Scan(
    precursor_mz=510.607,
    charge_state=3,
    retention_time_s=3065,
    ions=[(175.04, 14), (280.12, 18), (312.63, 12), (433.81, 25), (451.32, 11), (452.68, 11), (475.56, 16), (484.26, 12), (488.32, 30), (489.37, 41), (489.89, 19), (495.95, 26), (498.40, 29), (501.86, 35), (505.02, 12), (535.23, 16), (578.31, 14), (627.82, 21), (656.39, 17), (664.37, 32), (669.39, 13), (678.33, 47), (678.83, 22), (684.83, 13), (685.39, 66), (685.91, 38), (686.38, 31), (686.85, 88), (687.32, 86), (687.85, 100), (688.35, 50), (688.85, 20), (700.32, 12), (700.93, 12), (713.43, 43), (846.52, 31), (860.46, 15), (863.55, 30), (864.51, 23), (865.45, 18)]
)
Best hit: [TMTpro]-YRLEEC[Carbamidomethyl]VTR [almost certain]
Modified residues: a TMTpro tag on the N-terminus and carbamidomethylation on C6
Bonds covered: 6 of 8
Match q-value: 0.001
Precursor neutral mass: 1528.799 Da
Residues whose order the peaks leave open: Y1-R2, L3-E4
Marked peaks: y1 = 175.04, b2²⁺ = 312.63, b4²⁺ = 433.81, b5-H2O²⁺ = 489.37, b5²⁺ = 498.40, y4 = 535.23, b6²⁺ = 578.31, b7²⁺ = 627.82, y5 = 664.37, b8-H2O²⁺ = 669.39, b8²⁺ = 678.33

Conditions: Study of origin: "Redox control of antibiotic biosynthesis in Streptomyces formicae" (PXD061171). The sample derives from Streptomyces formicae. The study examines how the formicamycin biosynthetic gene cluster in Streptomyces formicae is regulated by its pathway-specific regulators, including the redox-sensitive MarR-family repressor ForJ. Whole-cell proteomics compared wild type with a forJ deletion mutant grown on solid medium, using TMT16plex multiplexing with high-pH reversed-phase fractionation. Biomass from SFM agar (5 days, cellophane) lysed in SDS, chloroform/methanol precipitation, trypsin digestion in SDC, TMT16plex labelling, pooled, high-pH reversed-phase fractionation, LC-MS/MS on Orbitrap Eclipse. The sample: material: whole-cell biomass; medium: SFM agar; time: 5 days growth. Digested with trypsin. Instrument and fragmentation method: Orbitrap Eclipse, CID. Fragments were measured at unit resolution, so match them within 0.5 m/z.